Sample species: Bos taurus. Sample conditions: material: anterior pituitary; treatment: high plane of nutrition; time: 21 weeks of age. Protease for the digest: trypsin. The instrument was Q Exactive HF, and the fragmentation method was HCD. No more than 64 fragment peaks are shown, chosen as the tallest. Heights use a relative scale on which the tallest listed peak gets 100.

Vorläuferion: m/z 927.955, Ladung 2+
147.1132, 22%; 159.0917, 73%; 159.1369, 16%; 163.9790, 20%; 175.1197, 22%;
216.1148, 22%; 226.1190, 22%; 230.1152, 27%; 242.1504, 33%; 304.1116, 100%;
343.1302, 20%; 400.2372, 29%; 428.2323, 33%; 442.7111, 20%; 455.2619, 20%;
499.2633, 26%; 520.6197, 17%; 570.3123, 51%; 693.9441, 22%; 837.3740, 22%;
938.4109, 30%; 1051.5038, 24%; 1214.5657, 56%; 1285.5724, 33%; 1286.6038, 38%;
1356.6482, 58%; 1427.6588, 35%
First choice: ALGWAAAYLTTQNSMEK
Reliability: 99%
Modifications: none | Theoretical neutral mass: 1853.8982 Da | Explained intensity: 52% | Backbone bonds with an ion: 9 of 16 | Protein match: TAP binding protein (TAPBP, A0AAA9SIH1)
Fragment annotation: {"147.1132": "y1+", "159.0917": "immonium W", "242.1504": "b3+", "428.2323": "b4+", "499.2633": "b5+", "570.3123": "b6+", "837.3740": "y7+", "938.4109": "y8+", "1051.5038": "y9+", "1214.5657": "y10+", "1356.6482": "y12+", "1427.6588": "y13+"}